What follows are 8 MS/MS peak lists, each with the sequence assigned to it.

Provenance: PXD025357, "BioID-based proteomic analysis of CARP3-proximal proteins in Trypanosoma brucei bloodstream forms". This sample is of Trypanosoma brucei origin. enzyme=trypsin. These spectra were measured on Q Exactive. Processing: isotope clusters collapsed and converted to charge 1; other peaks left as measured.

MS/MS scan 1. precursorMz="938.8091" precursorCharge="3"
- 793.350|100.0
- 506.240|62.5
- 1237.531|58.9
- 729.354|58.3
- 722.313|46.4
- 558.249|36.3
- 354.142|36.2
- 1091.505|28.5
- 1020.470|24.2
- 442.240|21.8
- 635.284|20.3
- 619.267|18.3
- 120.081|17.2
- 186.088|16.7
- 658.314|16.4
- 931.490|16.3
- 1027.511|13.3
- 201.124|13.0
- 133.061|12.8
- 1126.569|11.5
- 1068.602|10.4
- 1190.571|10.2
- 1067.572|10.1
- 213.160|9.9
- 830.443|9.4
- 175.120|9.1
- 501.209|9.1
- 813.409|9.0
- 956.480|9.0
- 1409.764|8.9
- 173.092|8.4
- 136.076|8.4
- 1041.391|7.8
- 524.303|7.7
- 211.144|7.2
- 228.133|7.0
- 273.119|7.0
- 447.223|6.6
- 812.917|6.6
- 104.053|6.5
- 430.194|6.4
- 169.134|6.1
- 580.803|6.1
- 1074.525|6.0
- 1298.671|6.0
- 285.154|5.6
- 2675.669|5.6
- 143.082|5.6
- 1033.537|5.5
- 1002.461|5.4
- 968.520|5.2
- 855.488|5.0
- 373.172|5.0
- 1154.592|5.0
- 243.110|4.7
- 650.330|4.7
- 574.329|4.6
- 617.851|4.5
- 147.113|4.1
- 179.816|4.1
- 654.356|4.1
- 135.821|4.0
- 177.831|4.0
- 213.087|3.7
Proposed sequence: DLGSGQPLLQSMALNVVANIASEPM[Oxidation]SR
Certainty: probable
Source protein: AP-1 complex subunit gamma (Tb04.5E12.910, Q580A4) | Protein positions: 109-135 | Neutral mass: 2813.405 Da | Residues the ladder does not order: D1-S4, P7-V16, N19-I20, P24-S26
Interpreted peaks: [(104.053, "immonium M"), (175.120, "y1"), (186.088, "internal-GQ"), (201.124, "a2"), (211.144, "internal-PL"), (228.133, "internal-LN"), (273.119, "internal-SGQ"), (285.154, "internal-VAN"), (373.172, "b4"), (430.194, "b5"), (442.240, "y4-CH4SO"), (506.240, "y4"), (558.249, "b6"), (635.284, "y5"), (658.314, "y6-CH4SO"), (722.313, "y6"), (729.354, "y7-CH4SO"), (793.350, "y7"), (956.480, "y9-CH4SO"), (1002.461, "y9-H2O"), (1020.470, "y9"), (1027.511, "y10-CH4SO"), (1091.505, "y10"), (1190.571, "y11")]

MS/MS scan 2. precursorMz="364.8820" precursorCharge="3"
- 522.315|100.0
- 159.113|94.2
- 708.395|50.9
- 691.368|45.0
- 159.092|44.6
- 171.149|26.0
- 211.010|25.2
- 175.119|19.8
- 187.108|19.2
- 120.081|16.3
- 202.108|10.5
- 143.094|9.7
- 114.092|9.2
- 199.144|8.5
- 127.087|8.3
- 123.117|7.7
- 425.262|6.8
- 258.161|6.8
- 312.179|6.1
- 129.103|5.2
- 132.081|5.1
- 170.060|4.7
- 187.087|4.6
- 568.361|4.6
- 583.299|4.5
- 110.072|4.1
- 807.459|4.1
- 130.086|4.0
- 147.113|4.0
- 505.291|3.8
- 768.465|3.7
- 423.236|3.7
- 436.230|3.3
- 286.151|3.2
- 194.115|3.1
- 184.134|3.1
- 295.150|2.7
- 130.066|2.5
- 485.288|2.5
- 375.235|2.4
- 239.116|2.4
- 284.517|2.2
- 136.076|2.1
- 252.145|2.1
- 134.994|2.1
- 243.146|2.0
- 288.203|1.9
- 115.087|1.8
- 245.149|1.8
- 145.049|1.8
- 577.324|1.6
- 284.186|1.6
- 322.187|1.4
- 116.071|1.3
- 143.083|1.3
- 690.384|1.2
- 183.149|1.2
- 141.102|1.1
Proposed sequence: SVVVWPLHR
Certainty: confident
Source protein: RRM domain-containing protein (Tb11.02.4460, Q385A8) | Protein positions: 137-145 | Neutral mass: 1091.624 Da | Residues the ladder does not order: S1-V2
Interpreted peaks: [(110.072, "immonium H"), (159.092, "immonium W"), (159.113, "a2"), (171.149, "internal-VV-CO"), (175.119, "y1"), (187.108, "b2"), (199.144, "internal-VV"), (295.150, "y2-NH3"), (312.179, "y2"), (425.262, "y3"), (505.291, "y4-NH3"), (522.315, "y4"), (691.368, "y5-NH3"), (708.395, "y5"), (807.459, "y6")]

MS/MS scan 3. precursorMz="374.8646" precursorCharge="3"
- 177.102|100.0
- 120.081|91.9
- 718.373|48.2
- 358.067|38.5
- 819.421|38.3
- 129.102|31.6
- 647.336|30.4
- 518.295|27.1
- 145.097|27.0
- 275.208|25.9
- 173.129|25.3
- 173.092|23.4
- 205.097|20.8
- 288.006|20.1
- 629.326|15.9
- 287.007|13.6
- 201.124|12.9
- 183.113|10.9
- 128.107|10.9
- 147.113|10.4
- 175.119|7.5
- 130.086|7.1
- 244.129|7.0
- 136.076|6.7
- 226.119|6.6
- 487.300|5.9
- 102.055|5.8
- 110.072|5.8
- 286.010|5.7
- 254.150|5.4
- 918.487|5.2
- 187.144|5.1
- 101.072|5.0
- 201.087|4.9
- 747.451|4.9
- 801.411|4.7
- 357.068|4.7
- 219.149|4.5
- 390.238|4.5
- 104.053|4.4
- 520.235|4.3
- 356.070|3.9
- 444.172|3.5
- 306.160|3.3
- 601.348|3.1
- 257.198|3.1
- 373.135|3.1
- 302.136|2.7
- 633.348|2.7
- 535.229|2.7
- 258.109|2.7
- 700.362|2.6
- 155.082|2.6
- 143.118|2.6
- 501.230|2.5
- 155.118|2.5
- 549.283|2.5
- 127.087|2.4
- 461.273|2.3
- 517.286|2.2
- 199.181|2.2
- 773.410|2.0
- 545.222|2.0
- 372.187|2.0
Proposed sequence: GFVTAEGADKK
Certainty: confident
Source protein: Argonaute-like protein (Tb10.406.0020, Q389P5) | Protein positions: 804-814 | Neutral mass: 1121.572 Da | Residues the ladder does not order: G1-F2
Interpreted peaks: [(102.055, "immonium E"), (120.081, "immonium F"), (129.102, "y1-H2O"), (130.086, "y1-NH3"), (145.097, "internal-TA-CO"), (147.113, "y1"), (155.082, "internal-TA-H2O"), (173.092, "internal-TA"), (173.129, "internal-VT-CO"), (177.102, "a2"), (183.113, "internal-VT-H2O"), (201.087, "internal-AE"), (201.124, "internal-VT"), (205.097, "b2"), (244.129, "internal-DK"), (257.198, "y2-H2O"), (258.109, "internal-AEG"), (275.208, "y2"), (302.136, "internal-TAE"), (372.187, "internal-GADK"), (373.135, "internal-EGAD"), (390.238, "y3"), (461.273, "y4"), (518.295, "y5"), (629.326, "y6-H2O"), (647.336, "y6"), (700.362, "y7-H2O"), (718.373, "y7"), (801.411, "y8-H2O"), (819.421, "y8"), (918.487, "y9")]

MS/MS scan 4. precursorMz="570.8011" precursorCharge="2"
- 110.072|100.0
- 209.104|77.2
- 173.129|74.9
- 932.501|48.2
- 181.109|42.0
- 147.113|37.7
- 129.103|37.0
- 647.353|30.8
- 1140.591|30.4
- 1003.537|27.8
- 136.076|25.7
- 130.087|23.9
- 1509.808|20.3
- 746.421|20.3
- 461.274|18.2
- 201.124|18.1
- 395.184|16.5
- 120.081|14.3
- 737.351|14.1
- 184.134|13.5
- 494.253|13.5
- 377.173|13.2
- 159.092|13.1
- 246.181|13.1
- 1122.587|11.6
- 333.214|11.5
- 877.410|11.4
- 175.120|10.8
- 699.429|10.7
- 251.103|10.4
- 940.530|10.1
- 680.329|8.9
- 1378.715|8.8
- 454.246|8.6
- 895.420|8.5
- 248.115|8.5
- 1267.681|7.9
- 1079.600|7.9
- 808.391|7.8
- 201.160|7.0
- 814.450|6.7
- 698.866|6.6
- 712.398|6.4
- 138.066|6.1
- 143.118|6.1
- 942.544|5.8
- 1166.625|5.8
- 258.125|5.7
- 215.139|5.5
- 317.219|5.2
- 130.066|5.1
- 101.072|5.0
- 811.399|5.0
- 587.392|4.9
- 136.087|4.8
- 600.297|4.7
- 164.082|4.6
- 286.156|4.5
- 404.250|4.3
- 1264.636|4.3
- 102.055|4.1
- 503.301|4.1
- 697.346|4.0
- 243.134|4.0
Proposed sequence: HAWVWGASVK
Certainty: confident
Source protein: Developmentally regulated GTP-binding protein, putative (Tb10.6k15.3970, Q38AS7) | Protein positions: 335-344 | Neutral mass: 1139.588 Da | Residues the ladder does not order: none
Interpreted peaks: [(110.072, "immonium H"), (129.103, "y1-H2O"), (130.087, "y1-NH3"), (147.113, "y1"), (159.092, "immonium W"), (181.109, "a2"), (209.104, "b2"), (246.181, "y2"), (258.125, "internal-AW"), (286.156, "internal-WV"), (333.214, "y3"), (377.173, "b3-H2O"), (395.184, "b3"), (404.250, "y4"), (461.274, "y5"), (494.253, "b4"), (647.353, "y6"), (680.329, "b5"), (737.351, "b6"), (746.421, "y7"), (808.391, "b7"), (877.410, "b8-H2O"), (895.420, "b8"), (932.501, "y8"), (1003.537, "y9"), (1140.591, "prec")]

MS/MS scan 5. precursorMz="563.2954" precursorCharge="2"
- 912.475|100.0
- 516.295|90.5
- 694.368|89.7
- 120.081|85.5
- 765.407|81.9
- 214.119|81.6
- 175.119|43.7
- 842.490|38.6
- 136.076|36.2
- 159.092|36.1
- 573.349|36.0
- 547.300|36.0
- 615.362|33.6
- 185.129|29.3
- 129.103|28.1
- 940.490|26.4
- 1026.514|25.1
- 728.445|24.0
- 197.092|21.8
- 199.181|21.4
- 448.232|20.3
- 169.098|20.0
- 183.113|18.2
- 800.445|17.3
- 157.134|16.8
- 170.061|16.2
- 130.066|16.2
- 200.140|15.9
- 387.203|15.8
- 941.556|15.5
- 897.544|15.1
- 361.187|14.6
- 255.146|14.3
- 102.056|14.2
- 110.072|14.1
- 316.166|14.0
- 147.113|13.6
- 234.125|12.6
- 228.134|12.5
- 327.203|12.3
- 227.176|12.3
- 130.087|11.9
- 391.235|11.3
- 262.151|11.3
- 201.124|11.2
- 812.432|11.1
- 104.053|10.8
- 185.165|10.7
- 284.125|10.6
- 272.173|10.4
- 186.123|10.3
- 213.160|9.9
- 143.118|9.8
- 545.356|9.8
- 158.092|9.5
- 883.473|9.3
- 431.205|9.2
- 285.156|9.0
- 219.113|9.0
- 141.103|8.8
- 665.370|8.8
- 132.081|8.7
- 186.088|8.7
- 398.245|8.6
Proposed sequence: VNFAFVWSR
Certainty: confident
Source protein: Mitochondrial import inner membrane translocase subunit TIM50 (Tb07.28B13.70, Q57WJ0) | Protein positions: 83-91 | Neutral mass: 1124.576 Da | Residues the ladder does not order: none
Interpreted peaks: [(120.081, "immonium F"), (158.092, "y1-NH3"), (159.092, "immonium W"), (175.119, "y1"), (186.123, "a2"), (197.092, "b2-NH3"), (214.119, "b2"), (219.113, "internal-FA"), (262.151, "y2"), (361.187, "b3"), (431.205, "y3-NH3"), (448.232, "y3"), (547.300, "y4"), (694.368, "y5"), (765.407, "y6"), (912.475, "y7"), (1026.514, "y8")]

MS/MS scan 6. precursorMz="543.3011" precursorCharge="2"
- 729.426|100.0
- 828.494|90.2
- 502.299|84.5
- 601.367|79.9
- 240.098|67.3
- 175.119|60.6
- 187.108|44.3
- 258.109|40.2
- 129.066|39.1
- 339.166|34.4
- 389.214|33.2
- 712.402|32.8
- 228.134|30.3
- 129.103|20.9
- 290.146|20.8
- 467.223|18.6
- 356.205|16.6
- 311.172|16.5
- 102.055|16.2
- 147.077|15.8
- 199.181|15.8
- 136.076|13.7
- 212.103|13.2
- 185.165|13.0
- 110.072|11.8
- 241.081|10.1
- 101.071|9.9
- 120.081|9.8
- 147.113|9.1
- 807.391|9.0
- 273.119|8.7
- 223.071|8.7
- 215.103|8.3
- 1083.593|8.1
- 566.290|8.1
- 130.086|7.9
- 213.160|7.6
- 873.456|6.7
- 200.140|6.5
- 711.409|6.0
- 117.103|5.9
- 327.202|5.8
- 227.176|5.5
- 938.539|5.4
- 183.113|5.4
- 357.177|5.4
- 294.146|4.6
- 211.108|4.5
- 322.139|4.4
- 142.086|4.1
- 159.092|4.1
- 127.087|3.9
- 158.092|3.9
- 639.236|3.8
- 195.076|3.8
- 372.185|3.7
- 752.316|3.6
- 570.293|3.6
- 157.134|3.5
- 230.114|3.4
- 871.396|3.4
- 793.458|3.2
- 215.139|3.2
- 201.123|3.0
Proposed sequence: EQVQVLVDR
Certainty: confident
Source protein: Phosphoinositide-binding protein, putative (Tb09.211.4240, Q38D86) | Protein positions: 211-219 | Neutral mass: 1084.588 Da | Residues the ladder does not order: E1-Q2
Interpreted peaks: [(101.071, "immonium Q"), (102.055, "a1"), (158.092, "y1-NH3"), (175.119, "y1"), (185.165, "internal-VL-CO"), (187.108, "internal-VD-CO"), (200.140, "internal-QV-CO"), (213.160, "internal-VL"), (215.103, "internal-VD"), (228.134, "internal-QV"), (230.114, "a2"), (240.098, "b2-H2O"), (241.081, "b2-NH3"), (258.109, "b2"), (273.119, "y2-NH3"), (290.146, "y2"), (327.202, "internal-VQV"), (339.166, "b3-H2O"), (357.177, "b3"), (372.185, "y3-NH3"), (389.214, "y3"), (467.223, "b4-H2O"), (502.299, "y4"), (566.290, "b5-H2O"), (601.367, "y5"), (711.409, "y6-H2O"), (712.402, "y6-NH3"), (729.426, "y6"), (828.494, "y7"), (938.539, "y8-H2O")]

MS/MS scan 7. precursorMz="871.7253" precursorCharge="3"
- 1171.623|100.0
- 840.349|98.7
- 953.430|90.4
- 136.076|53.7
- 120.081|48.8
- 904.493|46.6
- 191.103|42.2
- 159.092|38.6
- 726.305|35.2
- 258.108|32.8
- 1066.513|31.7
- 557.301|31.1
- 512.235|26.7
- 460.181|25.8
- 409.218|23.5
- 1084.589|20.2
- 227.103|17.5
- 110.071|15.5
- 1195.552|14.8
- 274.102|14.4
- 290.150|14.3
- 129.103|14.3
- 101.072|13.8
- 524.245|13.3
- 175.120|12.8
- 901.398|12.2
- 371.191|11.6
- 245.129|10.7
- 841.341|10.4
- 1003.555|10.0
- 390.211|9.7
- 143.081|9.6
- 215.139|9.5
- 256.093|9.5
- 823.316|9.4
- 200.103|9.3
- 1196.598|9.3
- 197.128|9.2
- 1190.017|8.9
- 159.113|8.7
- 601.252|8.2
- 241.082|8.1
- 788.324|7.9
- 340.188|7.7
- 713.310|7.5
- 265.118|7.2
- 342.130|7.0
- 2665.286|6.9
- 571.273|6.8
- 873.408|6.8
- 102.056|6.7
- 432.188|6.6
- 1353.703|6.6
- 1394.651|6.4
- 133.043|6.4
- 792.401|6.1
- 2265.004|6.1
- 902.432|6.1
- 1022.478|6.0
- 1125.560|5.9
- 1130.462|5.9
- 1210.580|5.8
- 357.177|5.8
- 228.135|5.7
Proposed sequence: AAVEEAC[Carbamidomethyl]GIC[Carbamidomethyl]SAAQELLNSDDYAR
Certainty: confident
Source protein: Mak10 subunit, NatC N(Alpha)-terminal acetyltransferase (Tb05.3C6.330, Q582D3) | Protein positions: 213-236 | Neutral mass: 2612.154 Da | Residues the ladder does not order: V3-E4, E5-A6, C7-G8, C10-A12, A13-Q14, S19-D20, Y22-A23
Interpreted peaks: [(101.072, "immonium Q"), (102.056, "immonium E"), (133.043, "immonium C(cam)"), (136.076, "immonium Y"), (143.081, "b2"), (175.120, "y1"), (371.191, "b4"), (409.218, "y3"), (432.188, "internal-IC[Carbamidomethyl]SA"), (524.245, "y4"), (571.273, "b6"), (726.305, "y6"), (788.324, "b8"), (823.316, "y7-NH3"), (840.349, "y7"), (873.408, "a9"), (901.398, "b9"), (953.430, "y8"), (1066.513, "y9"), (1130.462, "b11-H2O"), (1195.552, "y10"), (1394.651, "y12")]

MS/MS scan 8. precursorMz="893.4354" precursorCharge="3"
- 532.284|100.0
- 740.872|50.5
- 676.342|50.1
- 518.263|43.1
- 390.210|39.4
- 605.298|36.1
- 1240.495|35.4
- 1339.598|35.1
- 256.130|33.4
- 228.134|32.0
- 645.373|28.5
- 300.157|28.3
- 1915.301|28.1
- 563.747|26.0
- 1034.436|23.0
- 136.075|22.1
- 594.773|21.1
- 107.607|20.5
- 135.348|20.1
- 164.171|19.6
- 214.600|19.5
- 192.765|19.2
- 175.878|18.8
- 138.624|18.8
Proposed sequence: ELGITLEDALNAVVNSM[Oxidation]DTASQTNR
Certainty: probable
Source protein: Cilia- and flagella-associated protein 36 (Tb10.70.1130, Q38B23) | Protein positions: 65-89 | Neutral mass: 2677.284 Da | Residues the ladder does not order: E1-G3, I4-V13, V14-N15, S16-T19, T23-R25
Interpreted peaks: [(300.157, "b3"), (390.210, "y3"), (518.263, "y4"), (563.747, "y10^2"), (605.298, "y5"), (676.342, "y6"), (1339.598, "y12")]